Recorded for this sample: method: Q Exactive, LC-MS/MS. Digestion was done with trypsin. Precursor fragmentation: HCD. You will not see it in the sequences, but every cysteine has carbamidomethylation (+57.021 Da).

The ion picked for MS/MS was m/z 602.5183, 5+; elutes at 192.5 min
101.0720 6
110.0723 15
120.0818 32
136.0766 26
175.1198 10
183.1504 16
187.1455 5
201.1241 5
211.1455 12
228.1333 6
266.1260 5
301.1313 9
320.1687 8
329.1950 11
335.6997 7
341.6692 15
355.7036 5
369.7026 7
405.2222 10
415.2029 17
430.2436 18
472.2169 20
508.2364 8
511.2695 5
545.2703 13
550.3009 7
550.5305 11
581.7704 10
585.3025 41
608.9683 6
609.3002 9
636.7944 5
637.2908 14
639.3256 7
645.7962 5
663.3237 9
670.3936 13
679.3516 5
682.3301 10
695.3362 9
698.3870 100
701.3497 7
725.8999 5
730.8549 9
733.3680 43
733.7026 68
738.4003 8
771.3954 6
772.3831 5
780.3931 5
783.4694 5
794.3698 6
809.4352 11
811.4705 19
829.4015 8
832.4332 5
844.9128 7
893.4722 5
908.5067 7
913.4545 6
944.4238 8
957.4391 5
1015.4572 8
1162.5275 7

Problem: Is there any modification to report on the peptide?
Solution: No, none.

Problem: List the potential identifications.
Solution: AREDLLLPIYHQVAVQFADFHDTPGR (0.99)

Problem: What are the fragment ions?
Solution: 175.1198: y1, 329.1950: y3, 430.2436: y4, 545.2703: y5, 682.3301: y6, 341.6692: y6^2, 829.4015: y7, 415.2029: y7^2, 944.4238: y8, 1015.4572: y9, 508.2364: y9^2, 1162.5275: y10, 581.7704: y10^2, 645.7962: y11^2, 695.3362: y12^2, 730.8549: y13^2, 780.3931: y14^2, 608.9683: y16^3, 663.3237: y17^3, 733.3680: y19^3, 472.2169: b4, 585.3025: b5, 698.3870: b6, 811.4705: b7, 636.7944: y11-H2O^2, 637.2908: y11-NH3^2, 670.3936: a6, 183.1504: int LP-CO, 211.1455: int LP, 228.1333: int QV, 266.1260: int HQ, 301.1313: int YH, 511.2695: int PIYH, 639.3256: int PIYHQ, 738.4003: int PIYHQV, 101.0720: imm. Q, 110.0723: imm. H, 120.0818: imm. F, 136.0766: imm. Y, 609.3002: y16^3+i, 733.7026: y19^3+i